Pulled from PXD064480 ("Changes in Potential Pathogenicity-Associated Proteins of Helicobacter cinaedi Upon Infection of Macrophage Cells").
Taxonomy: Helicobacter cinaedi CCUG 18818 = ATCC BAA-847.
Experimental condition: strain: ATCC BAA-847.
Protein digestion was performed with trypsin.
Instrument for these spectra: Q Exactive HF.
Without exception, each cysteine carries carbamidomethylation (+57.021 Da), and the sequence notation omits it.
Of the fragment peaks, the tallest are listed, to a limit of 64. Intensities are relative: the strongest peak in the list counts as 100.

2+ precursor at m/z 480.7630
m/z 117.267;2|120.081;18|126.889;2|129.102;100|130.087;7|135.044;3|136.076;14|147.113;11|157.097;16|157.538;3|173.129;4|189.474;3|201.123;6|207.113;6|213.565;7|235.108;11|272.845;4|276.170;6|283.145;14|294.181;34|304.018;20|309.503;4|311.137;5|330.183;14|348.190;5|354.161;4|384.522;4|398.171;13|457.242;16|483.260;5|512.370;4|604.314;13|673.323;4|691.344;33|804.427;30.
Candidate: GVLSFYFK (near certain)
PTMs: none; Calculated mass: 959.5117 Da; Intensity explained: 84%; Bonds covered: 6 of 7; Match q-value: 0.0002; Organism: Helicobacter cinaedi; Residues the ladder does not order: G1-V2
Explained peaks: 120.081 imm. F, 129.102 a2, 130.087 y1-NH3, 136.076 imm. Y, 147.113 y1, 157.097 b2, 173.129 int. LS-CO, 201.123 int. LS, 207.113 int. SF-CO, 235.108 int. SF, 276.170 y2-H2O, 283.145 int. FY-CO, 294.181 y2, 311.137 int. FY, 330.183 int. LSF-H2O, 348.190 int. LSF, 398.171 int. SFY, 457.242 y3, 604.314 y4, 691.344 y5, 804.427 y6